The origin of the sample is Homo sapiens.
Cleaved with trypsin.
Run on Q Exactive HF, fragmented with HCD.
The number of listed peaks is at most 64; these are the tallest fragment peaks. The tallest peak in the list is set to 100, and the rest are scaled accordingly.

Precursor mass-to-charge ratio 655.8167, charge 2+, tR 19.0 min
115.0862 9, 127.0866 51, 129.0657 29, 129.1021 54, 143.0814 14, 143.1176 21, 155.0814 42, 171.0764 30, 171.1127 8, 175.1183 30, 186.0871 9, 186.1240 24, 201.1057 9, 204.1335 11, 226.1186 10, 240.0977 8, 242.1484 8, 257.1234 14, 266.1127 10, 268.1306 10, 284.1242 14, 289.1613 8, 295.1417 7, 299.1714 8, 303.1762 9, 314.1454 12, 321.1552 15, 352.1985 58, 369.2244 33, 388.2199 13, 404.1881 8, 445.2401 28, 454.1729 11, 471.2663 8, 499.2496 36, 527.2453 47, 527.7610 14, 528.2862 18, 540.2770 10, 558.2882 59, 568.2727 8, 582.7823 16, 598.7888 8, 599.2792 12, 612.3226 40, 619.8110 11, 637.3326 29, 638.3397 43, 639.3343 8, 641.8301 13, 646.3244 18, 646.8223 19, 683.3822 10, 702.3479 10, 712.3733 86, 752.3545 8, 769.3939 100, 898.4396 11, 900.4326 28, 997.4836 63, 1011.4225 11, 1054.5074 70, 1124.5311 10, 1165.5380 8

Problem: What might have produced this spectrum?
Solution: GAQGPMGPSGPAGAR
Confidence: almost certain, 99%

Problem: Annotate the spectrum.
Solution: 129.0657 b(2); 175.1183 y(1); 226.1186 int. GPA; 240.0977 b(3)-NH3; 257.1234 b(3); 303.1762 y(3); 314.1454 b(4); 471.2663 y(5); 499.2496 y(11) 2+; 527.7610 y(12) 2+; 528.2862 y(6); 582.7823 y(13)-H2O 2+; 712.3733 y(8); 769.3939 y(9); 900.4326 y(10); 997.4836 y(11); 1054.5074 y(12); 1165.5380 y(13)-NH3

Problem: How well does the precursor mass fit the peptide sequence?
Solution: From the calculated m/z, 655.8171, an error of -0.7 ppm follows.

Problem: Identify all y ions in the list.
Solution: y1, y3, y5, y6, y8, y9, y10, y11 and y12.

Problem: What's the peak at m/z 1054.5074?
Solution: Ion: y(12). m/z: 1054.5074. Corresponds to the last 12 residues (GPMGPSGPAGAR), charge 1+.